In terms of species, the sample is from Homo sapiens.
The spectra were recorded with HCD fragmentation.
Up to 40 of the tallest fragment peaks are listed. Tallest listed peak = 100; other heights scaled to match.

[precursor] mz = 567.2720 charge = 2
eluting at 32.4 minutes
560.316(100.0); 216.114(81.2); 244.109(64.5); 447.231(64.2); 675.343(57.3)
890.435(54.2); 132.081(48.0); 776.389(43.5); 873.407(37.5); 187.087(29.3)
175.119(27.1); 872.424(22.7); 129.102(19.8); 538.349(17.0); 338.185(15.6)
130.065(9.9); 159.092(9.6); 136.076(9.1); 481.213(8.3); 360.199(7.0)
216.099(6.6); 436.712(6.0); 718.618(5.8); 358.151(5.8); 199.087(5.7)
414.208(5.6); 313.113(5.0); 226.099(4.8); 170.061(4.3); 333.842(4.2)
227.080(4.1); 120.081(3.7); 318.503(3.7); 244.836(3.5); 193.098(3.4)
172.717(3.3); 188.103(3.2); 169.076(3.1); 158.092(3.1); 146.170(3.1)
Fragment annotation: 175.119 (y1), 360.199 (y3), 447.231 (y4), 560.316 (y5), 675.343 (y6), 776.389 (y7), 890.435 (y8), 244.109 (b2), 358.151 (b3), 158.092 (y1-NH3), 872.424 (y8-H2O), 873.407 (y8-NH3), 436.712 (y8-H2O(2+)), 226.099 (b2-H2O), 216.114 (a2), 188.103 (NT-CO internal), 216.099 (NT internal), 159.092 (immonium W)
Sequences that fit:
- GWNTDISNAR (99%)
Calculated monoisotopic mass: 1132.5261 Da | Precursor error: +2.9 ppm | Bond coverage: 7 of 9 | Source protein: Adenylosuccinate synthetase isozyme 2 (ADSS2, P30520) | Location: 407-416